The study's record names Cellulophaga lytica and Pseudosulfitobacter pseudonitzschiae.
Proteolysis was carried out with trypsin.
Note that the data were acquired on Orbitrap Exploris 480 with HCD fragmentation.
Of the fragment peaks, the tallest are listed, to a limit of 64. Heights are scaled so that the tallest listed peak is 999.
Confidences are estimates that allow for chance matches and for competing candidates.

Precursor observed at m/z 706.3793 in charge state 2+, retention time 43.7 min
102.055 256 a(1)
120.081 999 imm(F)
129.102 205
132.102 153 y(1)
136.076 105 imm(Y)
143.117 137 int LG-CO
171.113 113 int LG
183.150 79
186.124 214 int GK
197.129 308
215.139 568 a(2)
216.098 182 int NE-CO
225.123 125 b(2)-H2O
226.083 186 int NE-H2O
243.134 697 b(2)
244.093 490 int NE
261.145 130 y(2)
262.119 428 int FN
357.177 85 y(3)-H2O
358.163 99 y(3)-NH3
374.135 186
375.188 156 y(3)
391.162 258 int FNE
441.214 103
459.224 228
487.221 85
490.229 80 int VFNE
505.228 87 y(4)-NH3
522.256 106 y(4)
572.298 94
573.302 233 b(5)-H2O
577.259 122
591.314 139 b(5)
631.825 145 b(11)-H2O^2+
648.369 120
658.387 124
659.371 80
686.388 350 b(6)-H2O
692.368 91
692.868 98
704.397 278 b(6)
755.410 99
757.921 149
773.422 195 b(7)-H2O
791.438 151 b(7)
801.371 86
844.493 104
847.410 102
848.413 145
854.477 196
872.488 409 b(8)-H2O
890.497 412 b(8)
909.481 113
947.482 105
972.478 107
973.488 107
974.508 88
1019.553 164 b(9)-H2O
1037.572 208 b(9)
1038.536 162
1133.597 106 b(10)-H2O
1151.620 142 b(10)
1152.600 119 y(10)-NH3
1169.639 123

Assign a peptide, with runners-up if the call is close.
1. ELGKYLSVFNEI | 99%